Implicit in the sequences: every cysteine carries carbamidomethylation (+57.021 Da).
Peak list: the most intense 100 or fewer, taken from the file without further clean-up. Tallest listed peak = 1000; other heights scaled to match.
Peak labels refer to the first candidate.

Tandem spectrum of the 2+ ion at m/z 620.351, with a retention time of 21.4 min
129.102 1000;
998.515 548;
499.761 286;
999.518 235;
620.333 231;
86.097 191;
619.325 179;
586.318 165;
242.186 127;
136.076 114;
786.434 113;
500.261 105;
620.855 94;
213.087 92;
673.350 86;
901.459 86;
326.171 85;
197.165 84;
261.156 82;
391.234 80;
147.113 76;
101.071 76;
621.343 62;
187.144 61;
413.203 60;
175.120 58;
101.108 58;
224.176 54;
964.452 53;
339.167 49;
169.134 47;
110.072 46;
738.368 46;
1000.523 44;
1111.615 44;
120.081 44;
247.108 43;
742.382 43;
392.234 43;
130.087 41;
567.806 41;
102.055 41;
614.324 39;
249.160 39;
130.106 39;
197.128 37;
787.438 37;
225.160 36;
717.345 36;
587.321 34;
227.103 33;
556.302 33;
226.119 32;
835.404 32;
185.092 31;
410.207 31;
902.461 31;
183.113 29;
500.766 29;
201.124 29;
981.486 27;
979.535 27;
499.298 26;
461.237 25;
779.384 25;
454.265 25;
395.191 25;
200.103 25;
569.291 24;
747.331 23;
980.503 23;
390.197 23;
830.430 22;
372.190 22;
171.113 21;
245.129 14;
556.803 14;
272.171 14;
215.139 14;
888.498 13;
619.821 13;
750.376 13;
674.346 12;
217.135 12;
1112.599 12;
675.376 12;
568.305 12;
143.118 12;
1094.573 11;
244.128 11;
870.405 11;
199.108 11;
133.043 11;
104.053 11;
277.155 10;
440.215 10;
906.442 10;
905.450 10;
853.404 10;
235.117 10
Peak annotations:
mz,ion
147.11,y1 +K
261.16,y2 +N
390.20,y3 +E
586.32,y5 +PV
673.35,y6 +S
786.43,y7 +L
901.46,y8 +D
998.52,y9 +P
499.76,y9++
556.30,y10++ +L
242.19,b2 +KL
454.27,b4 +PD
129.10,y1-H2O
130.09,y1-NH3
244.13,y2-NH3
372.19,y3-H2O
569.29,y5-NH3
980.50,y9-H2O
981.49,y9-NH3
1094.57,y10-NH3
224.18,b2-H2O
225.16,b2-NH3
101.11,a1
169.13,int. PV-CO
183.11,int. LS-H2O
185.09,int. SP
197.13,int. PV
201.12,int. LS
213.09,int. PD
326.17,int. LPD
413.20,int. PDLS
440.22,int. PVEN
86.10,imm. L/I
102.06,imm. E
130.11,y1-H2O isotope
500.26,y9++ isotope
500.77,y9++ 2nd isotope
556.80,y10++ isotope
587.32,y5 isotope
787.44,y7 isotope
902.46,y8 isotope
999.52,y9 isotope
1000.52,y9 2nd isotope
Top hit: KLPDLSPVENK
Certainty: 99%
Formula: C55H94N14O18 | Bonds covered: 9 of 10 | From protein: Protein PRRC2C (PRRC2C, Q9Y520) | Neutral mass: 1238.687 Da | Residues whose order the peaks leave open: P7-V8

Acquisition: The sample was taken from Homo sapiens. Sample conditions: run type: fraction series; strain: Hep3B; material: cells; health: hepatocellular carcinoma; method: Q Exactive, data-dependent LC-MS/MS; fraction: fraction 3. Fragmentation = HCD.